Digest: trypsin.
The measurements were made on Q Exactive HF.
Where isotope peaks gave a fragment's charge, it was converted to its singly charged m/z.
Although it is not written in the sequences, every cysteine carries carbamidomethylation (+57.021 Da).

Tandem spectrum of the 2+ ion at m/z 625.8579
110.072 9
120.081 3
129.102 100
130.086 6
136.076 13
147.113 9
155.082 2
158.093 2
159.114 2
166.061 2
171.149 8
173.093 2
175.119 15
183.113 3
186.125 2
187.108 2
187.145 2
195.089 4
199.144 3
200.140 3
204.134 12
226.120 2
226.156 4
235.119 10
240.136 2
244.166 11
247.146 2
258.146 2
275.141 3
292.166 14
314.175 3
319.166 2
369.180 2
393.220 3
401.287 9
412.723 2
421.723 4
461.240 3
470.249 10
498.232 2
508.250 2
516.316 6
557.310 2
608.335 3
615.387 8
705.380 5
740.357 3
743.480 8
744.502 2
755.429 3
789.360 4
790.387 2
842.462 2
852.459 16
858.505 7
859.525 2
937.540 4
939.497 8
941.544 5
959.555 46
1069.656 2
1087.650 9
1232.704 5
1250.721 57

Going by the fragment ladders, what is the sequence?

Given a precursor m/z of 625.8579 and a charge of 2+, the neutral mass equals 1249.701 Da.

y series, reading in from the C-terminus, initial value water plus a proton (19.018):
y1 175.119: +156.101 = R
y3 401.287: +226.168 = tentatively L/I + L/I
y4 516.316: +115.029 = D
y5 615.387: +99.071 = V
y6 743.480: +128.093 = K
y7 858.505: +115.025 = D
y8 959.555: +101.050 = T
y9 1087.650: +128.095 = K
Between the last y ion and the whole peptide (MH+): 163.06 = Y

Starting from a proton (1.007), the b series reads from the N-terminus:
b2 292.166: +291.159 = a gap that may be K + Y (this step gives no order)
b3 393.220: +101.054 = T

These steps get as far as YKTDKVD{226.168}R, leaving the gaps open.

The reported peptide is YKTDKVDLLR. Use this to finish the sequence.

LL accounts for the 226.168 gap (calc. 226.168).
Whole peptide: calculated 1249.703 Da, measured 1249.701.

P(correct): 0.99
Assignments: immonium Y (136.076), y1-17 (158.093), y1 (175.119), b2-17 (275.141), b2 (292.166), b3 (393.220), y3 (401.287), y4 (516.316), y5 (615.387), y6 (743.480), y7 (858.505), y8-18 (941.544), y8 (959.555), y9 (1087.650), p (1250.721)